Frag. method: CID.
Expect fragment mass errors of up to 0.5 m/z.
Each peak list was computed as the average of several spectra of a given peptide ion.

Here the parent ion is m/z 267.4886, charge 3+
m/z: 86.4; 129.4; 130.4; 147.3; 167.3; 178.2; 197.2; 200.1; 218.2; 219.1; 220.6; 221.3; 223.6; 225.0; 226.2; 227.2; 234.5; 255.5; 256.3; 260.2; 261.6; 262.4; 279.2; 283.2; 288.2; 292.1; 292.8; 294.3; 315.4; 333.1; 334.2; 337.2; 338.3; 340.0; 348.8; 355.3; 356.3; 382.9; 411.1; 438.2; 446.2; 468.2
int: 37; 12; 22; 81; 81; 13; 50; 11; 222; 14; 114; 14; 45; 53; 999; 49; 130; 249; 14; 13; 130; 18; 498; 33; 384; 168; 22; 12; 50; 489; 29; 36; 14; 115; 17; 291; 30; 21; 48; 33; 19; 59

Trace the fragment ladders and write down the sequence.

Since the precursor at m/z 267.4886 has charge 3+, its neutral mass is 799.444 Da.

y ions read from the C-terminal end; the starting point is water plus a proton (19.018):
y1 147.3: +128.3 = K/Q
y2 218.2: +70.9 = A
y3 333.1: +114.9 = D
From the last y ion up to MH+: 467.4 = an unresolved gap

b series, read from the N-terminus, starting from a proton (1.007):
b2 226.2: +225.2 = possibly K/Q + P (order not shown)
b3 355.3: +129.1 = E
b4 468.2: +112.9 = L/I
The whole peptide (MH+ - H2O) lies 314.2 above the last b ion, matching possibly K/Q + W (order not shown)

Sequence with mass gaps: (225.2 Da)ELDA(K/Q). Leu and Ile weigh the same, so both are written L.

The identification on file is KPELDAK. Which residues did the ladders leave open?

Gap 225.2 -> KP (225.148)
Total: 799.444 Da calculated, 799.444 Da from the precursor.

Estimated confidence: confident
Fragment assignments:
147.3 → y1
167.3 → y3 2+
218.2 → y2
223.6 → y4 2+
226.2 → b2
234.5 → b4 2+
261.6 → parent-H2O 3+
279.2 → y5-H2O 2+
288.2 → y5 2+
292.1 → b5 2+
333.1 → y3
355.3 → b3
356.3 → b3 isotope
468.2 → b4